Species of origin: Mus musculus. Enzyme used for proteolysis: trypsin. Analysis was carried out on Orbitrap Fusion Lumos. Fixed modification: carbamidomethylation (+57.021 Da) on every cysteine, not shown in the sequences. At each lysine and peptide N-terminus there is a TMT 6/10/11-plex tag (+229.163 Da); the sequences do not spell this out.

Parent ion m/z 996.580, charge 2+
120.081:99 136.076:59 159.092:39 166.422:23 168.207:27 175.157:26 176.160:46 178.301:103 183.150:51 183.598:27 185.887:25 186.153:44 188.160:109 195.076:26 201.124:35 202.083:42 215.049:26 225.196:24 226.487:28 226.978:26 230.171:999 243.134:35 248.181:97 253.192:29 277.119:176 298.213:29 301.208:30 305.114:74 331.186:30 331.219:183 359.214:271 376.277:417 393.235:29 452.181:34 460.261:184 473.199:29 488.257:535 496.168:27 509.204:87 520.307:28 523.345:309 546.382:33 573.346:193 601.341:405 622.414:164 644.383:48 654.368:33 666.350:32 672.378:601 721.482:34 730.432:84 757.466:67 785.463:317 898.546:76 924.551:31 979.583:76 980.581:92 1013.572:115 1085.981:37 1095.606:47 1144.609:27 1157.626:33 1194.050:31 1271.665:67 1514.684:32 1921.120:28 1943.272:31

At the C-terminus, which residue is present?
Lysine, symbol K.

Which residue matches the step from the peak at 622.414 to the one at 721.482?
The distance between the peaks is 99.068, which fits the residue mass of valine (V), 99.068.

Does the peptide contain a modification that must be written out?
The answer is no.

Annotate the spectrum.
230.17 is intact tag; 672.38 is b4; 488.26 is b2; 376.28 is y1; 601.34 is b3; 785.46 is b5; 523.35 is y2; 359.21 is b1; 573.35 is a3; 460.26 is a2; 331.22 is a1; 622.41 is y3; 1013.57 is b7; 120.08 is Imm-F; 980.58 is y7 isotope; 979.58 is y7; 898.55 is b6; 1271.67 is b10; 757.47 is a5; 644.38 is a4; 202.08 is int. SN; 243.13 is int. EL; 721.48 is y4; 654.37 is b4-18; 1157.63 is b9; 298.21 is int. LAL

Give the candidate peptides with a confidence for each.
EELALLDGSNVVFK
Probability: 99%
Not ruled out: -

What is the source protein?
Prefoldin subunit 6 (Pfdn6, Q03958), residues 45 to 58.

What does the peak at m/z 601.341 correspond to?
The peak at m/z 601.341 belongs to b3, i.e. the first 3 residues (EEL), charge 1+.